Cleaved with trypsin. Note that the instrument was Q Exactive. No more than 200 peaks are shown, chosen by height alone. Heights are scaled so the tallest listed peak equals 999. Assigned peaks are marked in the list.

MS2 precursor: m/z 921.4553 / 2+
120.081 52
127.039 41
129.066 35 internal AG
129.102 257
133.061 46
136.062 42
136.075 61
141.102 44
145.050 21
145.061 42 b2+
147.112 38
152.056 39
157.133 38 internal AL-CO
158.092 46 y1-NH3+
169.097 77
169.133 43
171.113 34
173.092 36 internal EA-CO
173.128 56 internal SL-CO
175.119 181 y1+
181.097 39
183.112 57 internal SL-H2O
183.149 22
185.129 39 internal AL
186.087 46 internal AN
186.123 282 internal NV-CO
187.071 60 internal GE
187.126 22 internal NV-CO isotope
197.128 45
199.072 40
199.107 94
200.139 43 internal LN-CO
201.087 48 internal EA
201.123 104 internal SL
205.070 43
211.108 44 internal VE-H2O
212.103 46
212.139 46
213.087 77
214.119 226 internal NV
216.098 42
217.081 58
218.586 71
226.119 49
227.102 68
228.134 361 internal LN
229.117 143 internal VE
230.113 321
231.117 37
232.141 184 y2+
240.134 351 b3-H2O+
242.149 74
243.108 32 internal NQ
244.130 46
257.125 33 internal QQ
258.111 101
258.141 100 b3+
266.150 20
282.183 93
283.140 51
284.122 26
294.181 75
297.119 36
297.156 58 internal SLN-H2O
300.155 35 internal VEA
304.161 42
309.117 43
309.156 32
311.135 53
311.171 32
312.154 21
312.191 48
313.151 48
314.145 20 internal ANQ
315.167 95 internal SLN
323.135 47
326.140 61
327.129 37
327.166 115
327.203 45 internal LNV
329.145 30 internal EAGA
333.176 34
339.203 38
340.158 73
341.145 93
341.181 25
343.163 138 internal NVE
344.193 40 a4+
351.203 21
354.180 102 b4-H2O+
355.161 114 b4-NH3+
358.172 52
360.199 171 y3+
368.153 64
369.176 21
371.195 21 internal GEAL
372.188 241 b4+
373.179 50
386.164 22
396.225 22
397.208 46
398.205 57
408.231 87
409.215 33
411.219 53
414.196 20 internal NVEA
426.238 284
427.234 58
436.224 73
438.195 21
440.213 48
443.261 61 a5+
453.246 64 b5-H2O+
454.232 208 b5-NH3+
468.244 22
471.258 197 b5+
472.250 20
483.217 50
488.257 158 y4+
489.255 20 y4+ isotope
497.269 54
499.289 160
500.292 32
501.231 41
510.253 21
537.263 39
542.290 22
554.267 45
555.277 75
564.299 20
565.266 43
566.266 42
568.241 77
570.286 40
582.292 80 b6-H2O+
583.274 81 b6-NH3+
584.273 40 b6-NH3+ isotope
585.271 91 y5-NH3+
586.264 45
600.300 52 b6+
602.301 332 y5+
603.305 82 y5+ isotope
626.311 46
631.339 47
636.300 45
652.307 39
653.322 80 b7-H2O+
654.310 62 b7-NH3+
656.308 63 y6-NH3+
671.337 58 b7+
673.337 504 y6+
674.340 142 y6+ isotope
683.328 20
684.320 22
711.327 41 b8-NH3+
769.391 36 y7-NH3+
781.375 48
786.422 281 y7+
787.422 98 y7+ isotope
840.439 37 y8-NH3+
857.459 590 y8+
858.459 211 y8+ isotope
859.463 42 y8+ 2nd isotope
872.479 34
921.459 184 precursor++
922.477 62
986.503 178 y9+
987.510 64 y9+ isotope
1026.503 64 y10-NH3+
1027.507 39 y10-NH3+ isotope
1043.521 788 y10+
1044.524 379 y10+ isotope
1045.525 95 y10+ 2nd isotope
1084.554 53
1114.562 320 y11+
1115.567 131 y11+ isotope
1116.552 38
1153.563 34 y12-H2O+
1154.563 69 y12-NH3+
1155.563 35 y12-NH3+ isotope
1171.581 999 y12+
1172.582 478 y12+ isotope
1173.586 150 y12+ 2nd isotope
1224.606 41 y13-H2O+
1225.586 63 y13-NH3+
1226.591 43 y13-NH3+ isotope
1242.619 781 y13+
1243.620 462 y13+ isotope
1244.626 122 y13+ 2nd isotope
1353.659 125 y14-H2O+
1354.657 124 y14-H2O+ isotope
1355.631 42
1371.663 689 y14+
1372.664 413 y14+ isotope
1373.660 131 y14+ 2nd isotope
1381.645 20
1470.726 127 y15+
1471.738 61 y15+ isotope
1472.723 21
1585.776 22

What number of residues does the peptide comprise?
19 amino acid residues.

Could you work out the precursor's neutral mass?
Neutral mass = 2 × (m/z − 1.00728) = 1840.896 Da.

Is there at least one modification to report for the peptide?
No, none.

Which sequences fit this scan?
GSLNVEAGAGEALANQQGR
Match probability: 99%

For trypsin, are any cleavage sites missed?
Missed cleavages: none.

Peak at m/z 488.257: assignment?
Ion y4+ is the peak at m/z 488.257: the last 4 residues (QQGR), charge 1+.

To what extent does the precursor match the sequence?
The m/z calculates to 921.4587, so the error is -3.6 ppm.